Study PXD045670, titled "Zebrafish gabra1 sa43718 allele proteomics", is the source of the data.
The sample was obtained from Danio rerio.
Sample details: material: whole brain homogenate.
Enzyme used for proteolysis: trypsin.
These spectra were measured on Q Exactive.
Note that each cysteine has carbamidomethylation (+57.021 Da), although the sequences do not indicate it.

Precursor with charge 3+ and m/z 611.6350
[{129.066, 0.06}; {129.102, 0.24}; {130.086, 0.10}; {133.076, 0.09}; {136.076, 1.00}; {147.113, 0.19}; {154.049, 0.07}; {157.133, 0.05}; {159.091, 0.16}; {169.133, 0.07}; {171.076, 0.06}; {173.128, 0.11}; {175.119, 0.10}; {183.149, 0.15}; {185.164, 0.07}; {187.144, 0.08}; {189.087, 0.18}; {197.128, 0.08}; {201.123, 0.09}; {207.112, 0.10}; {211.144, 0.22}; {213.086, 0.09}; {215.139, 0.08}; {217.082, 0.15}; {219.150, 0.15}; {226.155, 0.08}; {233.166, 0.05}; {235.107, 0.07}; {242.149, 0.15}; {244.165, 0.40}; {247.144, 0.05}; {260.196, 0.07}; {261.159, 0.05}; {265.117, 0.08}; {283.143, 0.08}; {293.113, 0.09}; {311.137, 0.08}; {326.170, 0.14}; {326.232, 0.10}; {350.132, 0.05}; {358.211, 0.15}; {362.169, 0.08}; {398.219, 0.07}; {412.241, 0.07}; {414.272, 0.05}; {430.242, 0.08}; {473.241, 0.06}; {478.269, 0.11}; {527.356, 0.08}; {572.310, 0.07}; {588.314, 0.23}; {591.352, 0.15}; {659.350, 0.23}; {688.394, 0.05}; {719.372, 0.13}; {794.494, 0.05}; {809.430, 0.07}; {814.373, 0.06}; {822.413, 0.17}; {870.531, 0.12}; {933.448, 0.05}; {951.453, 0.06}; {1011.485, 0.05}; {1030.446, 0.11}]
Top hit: FVDPLFYEYAGTWPK - 99%
Modified residues: none; Molecular formula: C92H121N17O23; Calculated mass: 1831.8821 Da; Precursor mass error: +0.6 ppm; Share of listed intensity explained: 65%; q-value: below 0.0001; Source protein: Vitellogenin 2 (vtg2, Q1MTC4); Protein positions: 72-86; Measured neutral mass: 1831.883 Da; Order taken from the database: F1-V2, P4-L5, G11-T12
Peak identities: int AG at 129.066 | y1-H2O at 129.102 | y1-NH3 at 130.086 | imm(Y) at 136.076 | y1 at 147.113 | imm(W) at 159.091 | int PL-CO at 183.149 | y3-NH3++ at 207.112 | int PL at 211.144 | int DP at 213.086 | a2 at 219.150 | y2-H2O at 226.155 | int LF-CO at 233.166 | int YA at 235.107 | y2 at 244.165 | b2 at 247.144 | int LF at 261.159 | int YE-CO at 265.117 | int FY-CO at 283.143 | int YE at 293.113 | int FY at 311.137 | int DPL at 326.170 | int PLF at 358.211 | b3 at 362.169 | y3 at 430.242 | int DPLF at 473.241 | b5 at 572.310 | y5 at 588.314 | y6 at 659.350 | b6 at 719.372 | y7 at 822.413 | y8-H2O at 933.448 | y8 at 951.453 | b8 at 1011.485